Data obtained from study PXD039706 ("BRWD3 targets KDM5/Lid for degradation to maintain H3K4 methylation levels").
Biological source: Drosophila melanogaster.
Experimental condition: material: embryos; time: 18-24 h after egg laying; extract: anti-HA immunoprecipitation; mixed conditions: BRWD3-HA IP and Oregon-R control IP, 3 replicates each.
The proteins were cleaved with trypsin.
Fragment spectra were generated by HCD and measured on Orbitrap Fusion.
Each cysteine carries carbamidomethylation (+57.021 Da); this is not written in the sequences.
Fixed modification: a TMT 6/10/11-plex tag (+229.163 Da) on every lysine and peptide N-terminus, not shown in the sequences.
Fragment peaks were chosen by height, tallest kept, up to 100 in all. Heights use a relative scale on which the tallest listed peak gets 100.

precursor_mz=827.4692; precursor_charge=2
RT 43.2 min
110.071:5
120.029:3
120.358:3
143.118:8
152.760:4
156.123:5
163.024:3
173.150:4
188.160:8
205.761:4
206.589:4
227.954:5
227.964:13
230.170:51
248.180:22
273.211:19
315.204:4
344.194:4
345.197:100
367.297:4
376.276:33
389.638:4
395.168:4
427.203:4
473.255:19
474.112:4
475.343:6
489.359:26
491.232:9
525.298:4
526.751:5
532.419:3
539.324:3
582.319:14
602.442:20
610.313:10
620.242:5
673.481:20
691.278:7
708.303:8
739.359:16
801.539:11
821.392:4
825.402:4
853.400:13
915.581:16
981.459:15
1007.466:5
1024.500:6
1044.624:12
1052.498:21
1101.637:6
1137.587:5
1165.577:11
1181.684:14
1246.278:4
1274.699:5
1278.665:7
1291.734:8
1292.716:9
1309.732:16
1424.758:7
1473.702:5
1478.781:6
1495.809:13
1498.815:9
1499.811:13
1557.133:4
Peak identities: 110.071 imm(H), 230.170 cleaved tag, 345.197 b1, 376.276 y1, 395.168 internal-QHE, 427.203 b5^2, 473.255 b2, 489.359 y2, 491.232 b6^2, 526.751 b7^2, 582.319 a3, 602.442 y3, 610.313 b3, 673.481 y4, 739.359 b4, 801.539 y5, 825.402 a5, 853.400 b5, 915.581 y6, 981.459 b6, 1024.500 a7, 1044.624 y7, 1052.498 b7, 1137.587 a8, 1165.577 b8, 1181.684 y8, 1278.665 b9, 1291.734 y9-18, 1292.716 y9-17, 1309.732 y9
Top candidate: N(+0.98)QHENQAILK
Chance of being right: 0.99
Could also be: nothing close
Precursor mass error: -0.8 ppm; Matched intensity: 68%; Protein match: Large ribosomal subunit protein eL33 (RpL35A, Q9VNB9); Residues: 65-74; Residues whose order the peaks leave open: none